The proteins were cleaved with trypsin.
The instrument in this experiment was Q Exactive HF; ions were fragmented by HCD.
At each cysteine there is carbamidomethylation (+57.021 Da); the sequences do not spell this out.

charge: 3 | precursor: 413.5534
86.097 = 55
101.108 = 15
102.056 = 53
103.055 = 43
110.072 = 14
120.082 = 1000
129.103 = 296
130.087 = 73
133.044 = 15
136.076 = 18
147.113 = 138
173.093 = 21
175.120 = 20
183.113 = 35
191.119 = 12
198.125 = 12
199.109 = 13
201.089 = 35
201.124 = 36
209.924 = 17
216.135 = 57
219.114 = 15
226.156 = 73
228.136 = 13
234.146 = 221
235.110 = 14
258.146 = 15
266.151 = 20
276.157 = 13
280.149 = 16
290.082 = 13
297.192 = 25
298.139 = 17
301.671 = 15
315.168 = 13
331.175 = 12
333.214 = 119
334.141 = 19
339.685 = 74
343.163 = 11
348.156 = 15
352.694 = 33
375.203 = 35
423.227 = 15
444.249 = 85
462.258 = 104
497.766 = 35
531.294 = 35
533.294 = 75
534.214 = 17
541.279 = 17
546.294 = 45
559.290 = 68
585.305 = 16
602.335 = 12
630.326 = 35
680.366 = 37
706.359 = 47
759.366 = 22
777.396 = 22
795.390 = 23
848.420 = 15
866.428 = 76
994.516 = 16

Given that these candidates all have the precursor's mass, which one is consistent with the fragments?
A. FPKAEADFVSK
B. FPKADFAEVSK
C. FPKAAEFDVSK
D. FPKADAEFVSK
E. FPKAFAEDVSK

B = FPKADFAEVSK. How many b and y ions does each candidate match? 9 for A, 15 for B, 8 for C, 13 for D and 8 for E.

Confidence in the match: 0.99
Peak labels: 101.108 = imm K, 102.056 = imm E, 120.082 = imm F, 129.103 = y1-H2O+, 130.087 = y1-NH3+, 147.113 = y1+, 173.093 = internal AE-CO, 191.119 = internal FA-CO, 201.089 = internal AE, 216.135 = y2-H2O+, 219.114 = internal FA, 226.156 = internal PK, 234.146 = y2+, 258.146 = y5-H2O++, 280.149 = b5++, 297.192 = internal PKA, 315.168 = internal KAD, 333.214 = y3+, 334.141 = internal ADF, 348.156 = internal FAE, 444.249 = y4-H2O+, 462.258 = y4+, 497.766 = y9++, 531.294 = a5+, 533.294 = y5+, 541.279 = b5-H2O+, 546.294 = y10++, 559.290 = b5+, 630.326 = internal PKADFA, 680.366 = y6+, 706.359 = b6+, 777.396 = b7+, 795.390 = y7+, 848.420 = y8-H2O+, 866.428 = y8+, 994.516 = y9+